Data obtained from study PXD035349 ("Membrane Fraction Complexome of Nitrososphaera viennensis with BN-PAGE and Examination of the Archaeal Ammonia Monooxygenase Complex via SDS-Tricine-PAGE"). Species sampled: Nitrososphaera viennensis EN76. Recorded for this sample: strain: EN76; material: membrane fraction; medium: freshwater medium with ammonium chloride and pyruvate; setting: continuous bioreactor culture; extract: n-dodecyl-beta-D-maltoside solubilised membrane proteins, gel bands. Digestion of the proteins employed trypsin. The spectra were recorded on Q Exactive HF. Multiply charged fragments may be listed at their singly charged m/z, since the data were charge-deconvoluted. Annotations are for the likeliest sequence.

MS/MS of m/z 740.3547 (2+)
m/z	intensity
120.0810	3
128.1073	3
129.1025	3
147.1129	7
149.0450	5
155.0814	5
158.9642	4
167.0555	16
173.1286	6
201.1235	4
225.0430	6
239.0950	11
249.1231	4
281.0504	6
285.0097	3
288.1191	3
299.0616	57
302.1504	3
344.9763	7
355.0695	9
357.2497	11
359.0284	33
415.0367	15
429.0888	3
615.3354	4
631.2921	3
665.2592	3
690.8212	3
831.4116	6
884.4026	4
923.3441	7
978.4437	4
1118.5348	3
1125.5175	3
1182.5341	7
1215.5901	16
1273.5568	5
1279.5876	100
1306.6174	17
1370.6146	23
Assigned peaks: y11 at 1279.5876 | y11-CH4SO at 1215.5901 | y3 at 357.2497 | y1 at 147.1129 | y10 at 1182.5341 | a2 at 173.1286 | y7 at 831.4116 | b2 at 201.1235 | y8 at 978.4437 | y5 at 615.3354 | y10-CH4SO at 1118.5348 | PGFM(+15.99)TD internal at 665.2592 | y12 2+ at 690.8212 | y1-H2O at 129.1025 | y9 at 1125.5175 | imm(F) at 120.0810 | PGF internal at 302.1504 | b6-H2O at 631.2921
Likeliest peptide: VTPGFM(+15.99)TDEEPLK
Certainty: 0.99
Next best: -
Chemical formula: C65H102N14O23S; Calculated monoisotopic mass: 1478.6963 Da; Mass error: -1.0 ppm; Share of listed intensity explained: 43%; From protein: Putative chlorite dismutase (NVIE_029620, A0A060HQ41); Neutral mass: 1478.695 Da; Residues whose order the peaks leave open: T7-D8, P11-L12